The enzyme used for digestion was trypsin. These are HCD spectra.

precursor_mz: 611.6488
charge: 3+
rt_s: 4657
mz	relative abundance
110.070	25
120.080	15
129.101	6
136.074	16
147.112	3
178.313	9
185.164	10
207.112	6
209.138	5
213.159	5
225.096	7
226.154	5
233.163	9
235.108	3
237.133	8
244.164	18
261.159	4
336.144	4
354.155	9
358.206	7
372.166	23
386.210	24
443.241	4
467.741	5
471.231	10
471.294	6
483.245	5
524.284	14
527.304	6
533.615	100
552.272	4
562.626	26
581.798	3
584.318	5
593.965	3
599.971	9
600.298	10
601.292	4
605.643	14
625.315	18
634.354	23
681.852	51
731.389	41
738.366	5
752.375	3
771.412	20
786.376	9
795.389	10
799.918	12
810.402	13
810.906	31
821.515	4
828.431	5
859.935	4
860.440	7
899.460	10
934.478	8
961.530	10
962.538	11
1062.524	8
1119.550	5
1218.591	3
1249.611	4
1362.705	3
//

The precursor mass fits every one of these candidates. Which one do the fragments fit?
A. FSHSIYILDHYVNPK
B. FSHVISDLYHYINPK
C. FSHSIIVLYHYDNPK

B (FSHVISDLYHYINPK). The number of matched b and y ions is 10 for A, 27 for B and 9 for C.

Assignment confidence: confident
Fragment annotation: 110.070 -> immonium H, 120.080 -> immonium F, 129.101 -> y1-H2O+, 136.074 -> immonium Y, 147.112 -> y1+, 185.164 -> internal-VI-CO, 207.112 -> a2+, 209.138 -> internal-HV-CO, 213.159 -> internal-VI, 225.096 -> internal-SH, 226.154 -> y2-H2O+, 235.108 -> b2+, 237.133 -> internal-HV, 244.164 -> y2+, 354.155 -> b3-H2O+, 358.206 -> y3+, 372.166 -> b3+, 386.210 -> y6++, 443.241 -> a4+, 467.741 -> y7++, 471.231 -> b4+, 471.294 -> y4+, 524.284 -> y8++, 533.615 -> y13+++, 562.626 -> y14+++, 581.798 -> y9++, 584.318 -> b5+, 600.298 -> b10++, 605.643 -> precursor-H2O+++, 625.315 -> y10++, 634.354 -> y5+, 681.852 -> y11++, 731.389 -> y12++, 738.366 -> b12++, 771.412 -> y6+, 786.376 -> b7+, 795.389 -> b13++, 799.918 -> y13++, 899.460 -> b8+, 934.478 -> y7+, 1062.524 -> b9+, 1249.611 -> y10+, 1362.705 -> y11+